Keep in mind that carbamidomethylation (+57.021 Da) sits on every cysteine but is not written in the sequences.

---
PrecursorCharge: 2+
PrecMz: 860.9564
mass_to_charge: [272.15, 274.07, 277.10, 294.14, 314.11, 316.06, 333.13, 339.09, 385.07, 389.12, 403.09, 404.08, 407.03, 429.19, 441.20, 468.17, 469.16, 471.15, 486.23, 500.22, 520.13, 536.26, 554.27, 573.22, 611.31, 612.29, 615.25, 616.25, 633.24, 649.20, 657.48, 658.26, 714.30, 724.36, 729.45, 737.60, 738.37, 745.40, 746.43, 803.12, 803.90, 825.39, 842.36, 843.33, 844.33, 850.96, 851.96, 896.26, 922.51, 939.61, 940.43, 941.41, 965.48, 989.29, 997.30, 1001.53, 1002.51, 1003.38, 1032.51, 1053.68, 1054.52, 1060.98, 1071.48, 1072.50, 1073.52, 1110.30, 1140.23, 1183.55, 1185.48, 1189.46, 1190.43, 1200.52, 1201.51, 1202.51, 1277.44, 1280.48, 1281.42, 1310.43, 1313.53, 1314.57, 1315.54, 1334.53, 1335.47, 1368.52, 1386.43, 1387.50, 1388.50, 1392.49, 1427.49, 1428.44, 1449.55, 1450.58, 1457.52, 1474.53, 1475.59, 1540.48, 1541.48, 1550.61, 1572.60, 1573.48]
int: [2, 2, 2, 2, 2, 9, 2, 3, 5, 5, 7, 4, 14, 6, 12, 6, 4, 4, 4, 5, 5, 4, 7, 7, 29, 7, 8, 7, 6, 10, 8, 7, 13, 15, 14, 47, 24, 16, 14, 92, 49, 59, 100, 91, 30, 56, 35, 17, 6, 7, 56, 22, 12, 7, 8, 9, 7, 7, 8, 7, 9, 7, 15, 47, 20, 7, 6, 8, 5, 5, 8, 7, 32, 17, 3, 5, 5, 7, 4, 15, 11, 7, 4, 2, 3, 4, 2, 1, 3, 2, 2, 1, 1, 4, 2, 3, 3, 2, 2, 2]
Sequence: DMCLEK[Label:2H(4)]DTLGLFLR[Label:13C(6)] - 0.99
Modifications: a SILAC label on K6 and a heavy SILAC label on R14
Precursor mass error: +2.9 ppm
Backbone bonds with an ion: 12 of 13
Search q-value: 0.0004
Organism: Homo sapiens
Measured neutral mass: 1719.898 Da
Order not fixed by the main ion series: L13-R14
Labelled peaks: 803.12 y13(2+) | 825.39 y7 | 940.43 y8 | 1072.50 y9 | 737.60 y12(2+) | 1201.51 y10 | 611.31 y5 | 941.41 y8 iso1 | 1073.52 y9 iso1 | 1202.51 y10 iso1 | 896.26 b7 | 724.36 y6 | 1314.57 y11 | 407.03 b3 | 714.30 b12(2+) | 441.20 y3 | 1315.54 y11 iso1 | 649.20 b5 | 1054.52 y9-H2O | 997.30 b8 | 1183.55 y10-H2O | 1110.30 b9 | 554.27 y4 | 612.29 y5 iso1 | 922.51 y8-H2O | 1280.48 b11 | 389.12 b3-H2O | 520.13 b4 | 1281.42 b11 iso1 | 536.26 y4-H2O | 1427.49 b12 | 1428.44 b12 iso1 | 294.14 y2 | 277.10 y2-NH3

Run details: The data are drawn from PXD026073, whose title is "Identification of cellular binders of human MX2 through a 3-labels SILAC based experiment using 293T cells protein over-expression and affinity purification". The sample analysed here came from Homo sapiens. SILAC-labelled 293T cells transfected with tagged constructs; streptavidin affinity purification; pooled samples on SDS-PAGE, in-gel trypsin digestion; nanoLC C18 reversed phase, Orbitrap Velos Pro, data-dependent Top20 CID. Sample conditions: strain: 293T; material: cell lysate; extract: streptavidin affinity purification. The sample was digested using trypsin. Spectra were acquired on LTQ Orbitrap Velos. MS2 resolution: low (0.5 m/z tolerance).